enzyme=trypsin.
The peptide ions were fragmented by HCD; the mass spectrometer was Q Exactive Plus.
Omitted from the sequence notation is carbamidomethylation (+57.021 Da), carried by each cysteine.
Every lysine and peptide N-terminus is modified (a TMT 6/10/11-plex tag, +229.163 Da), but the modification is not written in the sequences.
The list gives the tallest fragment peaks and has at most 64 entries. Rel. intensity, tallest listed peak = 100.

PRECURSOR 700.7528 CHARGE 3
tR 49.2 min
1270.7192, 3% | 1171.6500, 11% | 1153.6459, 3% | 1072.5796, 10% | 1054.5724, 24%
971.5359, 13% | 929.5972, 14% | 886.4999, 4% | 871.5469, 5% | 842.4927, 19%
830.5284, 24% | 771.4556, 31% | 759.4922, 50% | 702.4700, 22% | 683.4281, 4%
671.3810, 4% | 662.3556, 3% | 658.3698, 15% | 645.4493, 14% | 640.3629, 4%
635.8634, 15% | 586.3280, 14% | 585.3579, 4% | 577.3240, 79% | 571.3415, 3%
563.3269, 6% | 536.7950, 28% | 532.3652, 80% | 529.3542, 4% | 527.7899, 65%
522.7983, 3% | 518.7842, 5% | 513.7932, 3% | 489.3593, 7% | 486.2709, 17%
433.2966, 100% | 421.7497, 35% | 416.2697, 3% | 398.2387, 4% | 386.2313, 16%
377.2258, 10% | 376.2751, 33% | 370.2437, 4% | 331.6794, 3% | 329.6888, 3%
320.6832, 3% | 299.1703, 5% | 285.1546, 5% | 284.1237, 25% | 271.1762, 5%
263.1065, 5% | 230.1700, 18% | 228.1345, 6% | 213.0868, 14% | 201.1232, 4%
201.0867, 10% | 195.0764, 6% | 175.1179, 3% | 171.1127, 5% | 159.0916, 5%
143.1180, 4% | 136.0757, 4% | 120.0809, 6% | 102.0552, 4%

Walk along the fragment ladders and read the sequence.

Precursor (3+) at m/z 700.7528: neutral mass 2099.237 Da.

From a start of water plus a proton (19.018), the y ions read from the C-terminal end:
y1 376.2751: +357.2573 = K(+229.16)
y2 433.2966: +57.0215 = G
y3 532.3652: +99.0686 = V
y4 645.4493: +113.0841 = L/I
y5 702.4700: +57.0207 = G
y6 759.4922: +57.0222 = G
y7 830.5284: +71.0362 = A
y8 929.5972: +99.0688 = V
Whole peptide (MH+) minus the last y ion: 1170.65 = an unread stretch

b ions, from the N-terminus, starting at a proton (1.007):
b? 571.3415: +570.3342 = an unread stretch
b? 658.3698: +87.0283 = S
b? 771.4556: +113.0858 = L/I
b? 842.4927: +71.0371 = A
b? 971.5359: +129.0432 = E
b? 1072.5796: +101.0437 = T
b? 1171.6500: +99.0704 = V
b? 1270.7192: +99.0692 = V

From these steps alone: <570.3342>SLAETVVAGGLVGK. L stands for leucine or isoleucine, which have the same mass.

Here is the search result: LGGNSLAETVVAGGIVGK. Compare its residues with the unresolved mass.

(tmt)-LGGN accounts for the 570.3342 gap (calc. 570.333).
The peptide's calculated mass is 2099.236 Da.

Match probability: 99%
Labelled peaks: Imm-E 102.0552; internal VA-CO 143.1180; internal VA 171.1127; internal AE 201.0867; internal SL 201.1232; internal VAG 228.1345; tag ion 230.1700; internal VAGG 285.1546; internal AGGI 299.1703; y1 376.2751; y2-NH3 416.2697; y2 433.2966; y3 532.3652; b4 571.3415; b5-H2O 640.3629; y4 645.4493; b5 658.3698; y5 702.4700; y6 759.4922; b6 771.4556; y7 830.5284; b7 842.4927; y8 929.5972; b8 971.5359; b9-H2O 1054.5724; b9 1072.5796; b10-H2O 1153.6459; b10 1171.6500; b11 1270.7192